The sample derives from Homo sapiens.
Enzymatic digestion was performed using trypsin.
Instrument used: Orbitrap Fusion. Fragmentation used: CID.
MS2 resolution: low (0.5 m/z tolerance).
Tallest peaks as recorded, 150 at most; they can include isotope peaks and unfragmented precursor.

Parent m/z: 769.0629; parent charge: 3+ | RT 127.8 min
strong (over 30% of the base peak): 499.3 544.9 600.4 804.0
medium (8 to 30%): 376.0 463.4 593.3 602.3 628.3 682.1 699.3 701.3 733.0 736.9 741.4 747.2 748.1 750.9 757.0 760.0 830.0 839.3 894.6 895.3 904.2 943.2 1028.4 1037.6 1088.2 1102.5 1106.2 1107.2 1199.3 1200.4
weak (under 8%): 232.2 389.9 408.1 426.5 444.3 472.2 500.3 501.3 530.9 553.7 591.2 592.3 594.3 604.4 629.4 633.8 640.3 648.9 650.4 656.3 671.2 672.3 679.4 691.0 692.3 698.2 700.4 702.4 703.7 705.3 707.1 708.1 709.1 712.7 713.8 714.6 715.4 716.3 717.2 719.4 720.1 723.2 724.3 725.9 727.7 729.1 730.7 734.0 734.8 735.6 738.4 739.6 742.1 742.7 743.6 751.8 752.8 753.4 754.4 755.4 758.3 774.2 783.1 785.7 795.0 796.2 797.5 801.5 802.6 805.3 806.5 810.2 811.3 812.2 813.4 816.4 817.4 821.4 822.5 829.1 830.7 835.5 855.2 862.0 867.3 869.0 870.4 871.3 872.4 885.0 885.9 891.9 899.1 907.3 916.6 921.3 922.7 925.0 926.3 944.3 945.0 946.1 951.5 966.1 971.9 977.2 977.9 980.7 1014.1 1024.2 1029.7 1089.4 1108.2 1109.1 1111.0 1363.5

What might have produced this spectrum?
[+229.1629]-DVGPTPM[+15.9949]YPPTYLEPGIGR
Confidence: 99%

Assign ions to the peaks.
499.3 -> y5, 500.3 -> y5 13C, 593.3 -> b9-H2O++, 600.4 -> y11++, 602.3 -> b9++, 628.3 -> y6, 629.4 -> y6 13C, 682.1 -> y12++, 699.3 -> b5, 700.4 -> b5 13C, 701.3 -> b11++, 741.4 -> y7, 804.0 -> y14++, 839.3 -> b13++, 904.2 -> y8 or b14++, 943.2 -> b7 or b15-H2O++, 1028.4 -> b17-H2O++, 1037.6 -> b17++, 1102.5 -> y10, 1106.2 -> b8, 1107.2 -> b8 13C, 1199.3 -> y11, 1200.4 -> y11 13C

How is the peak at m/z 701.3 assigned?
m/z 701.3 represents b11++, namely the first 11 residues (DVGPTPMYPPT), charge 2+.